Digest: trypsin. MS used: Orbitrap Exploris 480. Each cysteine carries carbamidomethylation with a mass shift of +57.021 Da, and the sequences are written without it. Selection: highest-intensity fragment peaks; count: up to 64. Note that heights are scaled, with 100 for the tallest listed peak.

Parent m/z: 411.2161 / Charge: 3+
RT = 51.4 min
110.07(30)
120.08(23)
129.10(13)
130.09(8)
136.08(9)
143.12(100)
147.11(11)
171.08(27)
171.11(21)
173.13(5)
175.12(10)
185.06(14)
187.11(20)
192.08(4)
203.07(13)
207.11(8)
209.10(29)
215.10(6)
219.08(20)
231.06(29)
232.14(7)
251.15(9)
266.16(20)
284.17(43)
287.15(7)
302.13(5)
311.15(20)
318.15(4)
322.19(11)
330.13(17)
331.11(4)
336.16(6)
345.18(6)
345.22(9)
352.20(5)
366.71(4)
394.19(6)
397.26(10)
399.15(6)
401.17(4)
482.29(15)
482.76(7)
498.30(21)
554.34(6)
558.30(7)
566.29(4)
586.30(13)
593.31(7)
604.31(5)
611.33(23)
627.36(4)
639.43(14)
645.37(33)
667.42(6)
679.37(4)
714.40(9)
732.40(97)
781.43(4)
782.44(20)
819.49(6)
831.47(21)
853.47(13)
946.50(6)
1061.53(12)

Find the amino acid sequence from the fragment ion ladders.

The precursor has m/z 411.2161 and charge 3+, which gives a neutral mass of 1230.626 Da.

From a start of water plus a proton (19.018), the y ions read from the C-terminal end:
y1 147.11: +128.09 = K
y2 284.17: +137.06 = H
y3 397.26: +113.09 = L/I
y4 498.30: +101.04 = T
y5 645.37: +147.07 = F
y6 732.40: +87.03 = S
y7 831.47: +99.07 = V
y8 946.50: +115.03 = D
y9 1061.53: +115.03 = D
From the last y ion to the intact peptide (MH+): 170.10 = possibly A + V, or G + L/I (order not shown)

We read the b series from the N-terminus, starting from a proton (1.007):
b2 171.11: +170.10 = possibly A + V, or G + L/I (order not shown)
b4 401.17: +230.06 = tentatively D + D

Sequence with mass gaps: [170.10]DDVSFTLHK. L is written for L/I.

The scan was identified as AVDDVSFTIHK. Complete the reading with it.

Gap 170.10 -> AV (170.106)
Its calculated mass is 1230.624 Da, and the precursor gives 1230.626.

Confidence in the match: 0.99
Explained peaks:
110.07 → imm(H)
120.08 → imm(F)
129.10 → y1-H2O
130.09 → y1-NH3
143.12 → a2
147.11 → y1
171.11 → b2
187.11 → internal-VS
203.07 → internal-DD-CO
215.10 → internal-VD
231.06 → internal-DD
251.15 → internal-IH
266.16 → y2-H2O
284.17 → y2
302.13 → internal-DVS
318.15 → internal-SFT-H2O
330.13 → internal-VDD
336.16 → internal-SFT
352.20 → internal-TIH
366.71 → y6 2+
397.26 → y3
401.17 → b4
498.30 → y4
627.36 → y5-H2O
645.37 → y5
714.40 → y6-H2O
732.40 → y6
831.47 → y7
946.50 → y8
1061.53 → y9